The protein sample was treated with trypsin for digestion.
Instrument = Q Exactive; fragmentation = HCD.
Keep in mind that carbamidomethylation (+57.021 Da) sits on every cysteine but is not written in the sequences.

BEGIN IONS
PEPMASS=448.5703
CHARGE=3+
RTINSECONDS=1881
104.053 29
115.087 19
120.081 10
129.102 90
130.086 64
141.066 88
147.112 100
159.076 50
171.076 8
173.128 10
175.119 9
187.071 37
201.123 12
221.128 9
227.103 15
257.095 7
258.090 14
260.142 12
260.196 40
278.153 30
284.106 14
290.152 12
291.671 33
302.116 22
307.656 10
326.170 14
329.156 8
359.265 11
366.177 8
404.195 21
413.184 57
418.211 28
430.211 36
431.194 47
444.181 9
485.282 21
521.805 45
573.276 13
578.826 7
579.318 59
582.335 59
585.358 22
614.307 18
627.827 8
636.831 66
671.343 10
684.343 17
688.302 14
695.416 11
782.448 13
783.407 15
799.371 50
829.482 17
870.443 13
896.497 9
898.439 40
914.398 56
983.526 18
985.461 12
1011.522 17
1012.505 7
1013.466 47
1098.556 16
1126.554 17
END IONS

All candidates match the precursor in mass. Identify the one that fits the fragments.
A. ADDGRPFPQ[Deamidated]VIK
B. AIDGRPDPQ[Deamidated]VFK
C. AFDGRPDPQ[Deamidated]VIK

Result: A, ADDGRPFPQ[Deamidated]VIK. b and y ion matches: 9 for A, 2 for B and 5 for C.

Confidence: 0.98
Assigned peaks:
| m/z | ion |
|---|---|
| 147.112 | y1 |
| 260.196 | y2 |
| 359.265 | y3 |
| 585.358 | y5 |
| 829.482 | y7 |
| 521.805 | y9++ |
| 579.318 | y10++ |
| 636.831 | y11++ |
| 187.071 | b2 |
| 129.102 | y1-H2O |
| 130.086 | y1-NH3 |
| 627.827 | y11-H2O++ |
| 159.076 | a2 |
| 326.170 | int. PQ[Deamidated]V |
| 329.156 | int. DGR |
| 444.181 | int. DDGR |
| 120.081 | F immonium |